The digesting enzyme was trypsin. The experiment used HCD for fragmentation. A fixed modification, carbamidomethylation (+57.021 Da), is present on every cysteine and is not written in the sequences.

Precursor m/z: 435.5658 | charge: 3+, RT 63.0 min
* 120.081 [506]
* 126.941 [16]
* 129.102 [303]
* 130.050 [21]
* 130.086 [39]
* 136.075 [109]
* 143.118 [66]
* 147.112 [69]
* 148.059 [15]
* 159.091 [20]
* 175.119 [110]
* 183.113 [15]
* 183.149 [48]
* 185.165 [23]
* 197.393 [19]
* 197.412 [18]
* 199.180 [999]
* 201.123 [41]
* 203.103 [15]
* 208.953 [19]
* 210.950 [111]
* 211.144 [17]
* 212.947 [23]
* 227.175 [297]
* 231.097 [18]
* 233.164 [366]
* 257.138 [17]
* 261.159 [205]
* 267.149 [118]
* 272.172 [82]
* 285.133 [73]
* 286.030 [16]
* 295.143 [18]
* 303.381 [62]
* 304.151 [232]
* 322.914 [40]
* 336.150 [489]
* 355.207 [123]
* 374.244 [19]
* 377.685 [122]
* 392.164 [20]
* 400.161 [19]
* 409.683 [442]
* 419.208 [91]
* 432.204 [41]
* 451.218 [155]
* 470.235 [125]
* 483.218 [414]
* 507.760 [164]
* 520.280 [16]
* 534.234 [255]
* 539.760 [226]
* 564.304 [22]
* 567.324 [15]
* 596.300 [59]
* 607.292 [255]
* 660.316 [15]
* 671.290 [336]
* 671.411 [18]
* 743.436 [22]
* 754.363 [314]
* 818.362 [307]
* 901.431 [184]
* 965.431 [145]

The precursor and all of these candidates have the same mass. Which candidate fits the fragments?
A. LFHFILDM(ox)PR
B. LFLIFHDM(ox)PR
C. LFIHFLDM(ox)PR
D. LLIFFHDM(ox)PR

D, i.e. LLIFFHDM(ox)PR. Counting the matched b and y ions gives 6 for A, 11 for B, 7 for C and 13 for D.

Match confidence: near certain
Peak assignments: 175.12 -> y1, 272.17 -> y2, 419.21 -> y3, 534.23 -> y4, 671.29 -> y5, 336.15 -> y5 2+, 818.36 -> y6, 409.68 -> y6 2+, 965.43 -> y7, 483.22 -> y7 2+, 539.76 -> y8 2+, 596.30 -> y9 2+, 227.18 -> b2, 355.21 -> y3-CH4SO, 470.24 -> y4-CH4SO, 607.29 -> y5-CH4SO, 304.15 -> y5-CH4SO 2+, 754.36 -> y6-CH4SO, 377.69 -> y6-CH4SO 2+, 901.43 -> y7-CH4SO, 451.22 -> y7-CH4SO 2+, 507.76 -> y8-CH4SO 2+, 564.30 -> y9-CH4SO 2+, 199.18 -> a2, 233.16 -> int. IF-CO, 257.14 -> int. FH-CO, 261.16 -> int. IF, 267.15 -> int. FF-CO, 285.13 -> int. FH, 295.14 -> int. FF, 374.24 -> int. LIF, 400.16 -> int. FHD, 432.20 -> int. FFH, 120.08 -> Imm-F